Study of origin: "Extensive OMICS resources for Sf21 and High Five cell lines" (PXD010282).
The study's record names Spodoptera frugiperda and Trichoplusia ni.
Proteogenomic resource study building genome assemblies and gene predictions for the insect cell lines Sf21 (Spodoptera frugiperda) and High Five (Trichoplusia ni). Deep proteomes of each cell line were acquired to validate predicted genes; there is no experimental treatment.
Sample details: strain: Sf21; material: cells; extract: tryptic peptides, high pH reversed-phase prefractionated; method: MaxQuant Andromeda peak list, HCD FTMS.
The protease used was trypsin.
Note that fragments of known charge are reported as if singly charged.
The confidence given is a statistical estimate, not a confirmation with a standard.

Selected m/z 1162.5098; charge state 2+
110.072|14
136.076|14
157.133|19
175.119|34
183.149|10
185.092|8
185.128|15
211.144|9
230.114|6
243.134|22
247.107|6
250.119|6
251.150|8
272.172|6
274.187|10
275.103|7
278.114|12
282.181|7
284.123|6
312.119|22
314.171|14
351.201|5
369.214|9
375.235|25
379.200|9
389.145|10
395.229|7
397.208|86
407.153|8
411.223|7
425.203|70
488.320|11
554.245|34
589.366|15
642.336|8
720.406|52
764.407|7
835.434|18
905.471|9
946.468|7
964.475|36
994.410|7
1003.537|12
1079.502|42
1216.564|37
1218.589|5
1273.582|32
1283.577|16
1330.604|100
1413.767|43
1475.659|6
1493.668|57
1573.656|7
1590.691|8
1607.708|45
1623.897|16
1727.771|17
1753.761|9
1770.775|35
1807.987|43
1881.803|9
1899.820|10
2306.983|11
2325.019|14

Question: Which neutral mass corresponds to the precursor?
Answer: Subtract 1.00728 from the m/z and multiply the result by 2: 2323.005 Da.

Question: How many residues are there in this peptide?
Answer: 20 amino acid residues.

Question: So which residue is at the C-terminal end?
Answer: R, that is, arginine.

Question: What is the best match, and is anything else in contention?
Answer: [-17.0265]-QEAIEYNYGGHDEDMTLTVR
ID confidence: high, 99%
Other contenders: none close

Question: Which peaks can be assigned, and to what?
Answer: immonium H (110.072), immonium Y (136.076), int. AI-CO (157.133), y1 (175.119), int. AI (185.128), int. IE (243.134), int. YN-CO (250.119), y2 (274.187), int. YN (278.114), a3 (284.123), b3 (312.119), int. EAI (314.171), y3 (375.235), int. EYN-H2O (389.145), a4 (397.208), int. EYN (407.153), b4 (425.203), y4 (488.320), b5 (554.245), y5 (589.366), y6 (720.406), y7 (835.434), y8-H2O (946.468), y8 (964.475), b8 (994.410), y9 (1079.502), y10 (1216.564), y11 (1273.582), y12 (1330.604), y13-H2O (1475.659), y13 (1493.668), y14-NH3 (1590.691), y14 (1607.708), y15-NH3 (1753.761), y15 (1770.775), y16-H2O (1881.803), y16 (1899.820)

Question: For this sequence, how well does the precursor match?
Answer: The error is -0.5 ppm relative to the theoretical m/z of 1162.5104.